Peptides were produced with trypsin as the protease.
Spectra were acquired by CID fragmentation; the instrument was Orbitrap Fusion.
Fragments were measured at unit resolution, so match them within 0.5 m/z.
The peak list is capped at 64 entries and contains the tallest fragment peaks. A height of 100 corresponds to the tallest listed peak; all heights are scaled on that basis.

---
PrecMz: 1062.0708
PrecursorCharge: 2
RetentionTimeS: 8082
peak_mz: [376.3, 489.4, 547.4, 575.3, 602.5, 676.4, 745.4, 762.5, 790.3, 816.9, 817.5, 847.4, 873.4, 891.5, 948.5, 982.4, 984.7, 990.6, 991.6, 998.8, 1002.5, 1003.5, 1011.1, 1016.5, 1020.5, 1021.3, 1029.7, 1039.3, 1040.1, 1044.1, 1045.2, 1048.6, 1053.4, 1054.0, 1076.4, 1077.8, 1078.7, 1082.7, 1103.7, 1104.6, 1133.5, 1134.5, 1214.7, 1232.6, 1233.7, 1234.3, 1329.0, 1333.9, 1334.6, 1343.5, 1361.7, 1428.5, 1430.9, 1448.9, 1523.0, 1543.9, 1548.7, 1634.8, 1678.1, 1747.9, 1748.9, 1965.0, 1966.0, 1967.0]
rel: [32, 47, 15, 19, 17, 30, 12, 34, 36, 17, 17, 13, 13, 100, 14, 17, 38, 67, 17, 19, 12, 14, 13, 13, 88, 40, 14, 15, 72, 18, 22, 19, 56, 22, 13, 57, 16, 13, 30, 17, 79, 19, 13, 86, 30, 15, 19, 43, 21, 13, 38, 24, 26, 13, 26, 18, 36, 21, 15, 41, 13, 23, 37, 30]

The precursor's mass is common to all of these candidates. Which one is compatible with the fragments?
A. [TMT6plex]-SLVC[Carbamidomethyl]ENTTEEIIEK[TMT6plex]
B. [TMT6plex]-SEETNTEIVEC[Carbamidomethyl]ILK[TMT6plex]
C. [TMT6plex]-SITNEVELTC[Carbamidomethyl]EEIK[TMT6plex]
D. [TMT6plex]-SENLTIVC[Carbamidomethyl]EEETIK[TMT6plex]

B

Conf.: confident
Assigned peaks: 376.3 (y(1)), 489.4 (y(2)), 547.4 (a(3)), 575.3 (b(3)), 602.5 (y(3)), 676.4 (b(4)), 762.5 (y(4)), 790.3 (b(5)), 873.4 (b(6)-H2O), 891.5 (y(5)), 990.6 (y(6)), 991.6 (y(6) 13C), 1002.5 (b(7)-H2O), 1003.5 (b(7)-NH3), 1020.5 (b(7)), 1021.3 (b(7) 13C), 1053.4 (p-H2O 2+), 1054.0 (p-NH3 2+), 1103.7 (y(7)), 1104.6 (y(7) 13C), 1133.5 (b(8)), 1134.5 (b(8) 13C), 1214.7 (y(8)-H2O or b(9)-H2O), 1232.6 (y(8) or b(9)), 1333.9 (y(9)), 1361.7 (b(10)), 1430.9 (y(10)-NH3), 1548.7 (y(11)), 1634.8 (b(12)), 1678.1 (y(12)), 1747.9 (b(13)), 1748.9 (b(13) 13C)